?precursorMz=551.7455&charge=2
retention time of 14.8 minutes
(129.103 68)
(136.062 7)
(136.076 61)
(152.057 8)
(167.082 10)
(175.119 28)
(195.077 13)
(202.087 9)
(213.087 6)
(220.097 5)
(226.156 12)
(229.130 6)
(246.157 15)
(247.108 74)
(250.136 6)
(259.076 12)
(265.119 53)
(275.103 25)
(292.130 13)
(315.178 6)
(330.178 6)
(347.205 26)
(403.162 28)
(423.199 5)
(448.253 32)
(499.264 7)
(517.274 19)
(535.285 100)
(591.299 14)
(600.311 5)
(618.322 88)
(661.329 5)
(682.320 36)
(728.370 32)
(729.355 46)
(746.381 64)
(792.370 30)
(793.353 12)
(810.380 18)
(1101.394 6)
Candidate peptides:
1) EYQM[+15.9949]STTAR, very high, 99%
Modified residues: oxidation on M4
Elemental formula: C44H71N13O18S
Theoretical neutral mass: 1101.4761 Da
Precursor mass error: +0.3 ppm
Share of listed intensity explained: 65%
Protein: Junction plakoglobin (JUP, P14923)
Protein positions: 73-81
Protein's organism: Homo sapiens
Residues whose order the peaks leave open: E1-Y2
Ion assignments: 175.119 [y1] | 246.157 [y2] | 347.205 [y3] | 448.253 [y4] | 535.285 [y5] | 682.320 [y6] | 810.380 [y7] | 229.130 [y2-NH3] | 330.178 [y3-NH3] | 517.274 [y5-H2O] | 618.322 [y6-CH4SO] | 746.381 [y7-CH4SO] | 792.370 [y7-H2O] | 793.353 [y7-NH3] | 275.103 [b2-H2O] | 403.162 [b3-H2O] | 265.119 [a2] | 292.130 [int(YQ)] | 136.076 [Imm-Y]

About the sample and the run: Source species: Homo sapiens. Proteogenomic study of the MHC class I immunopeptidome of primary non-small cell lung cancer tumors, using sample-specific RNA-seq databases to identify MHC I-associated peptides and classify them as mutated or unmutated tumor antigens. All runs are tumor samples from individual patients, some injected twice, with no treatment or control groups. Conditions of this sample: material: lung tumor tissue; clinical group: non-small cell lung carcinoma; extract: MHC class I immunoprecipitation (W6/32), eluted peptides. The spectra come from peptides that were not subjected to protease digestion. The mass spectrometer used for acquisition was orbitrap.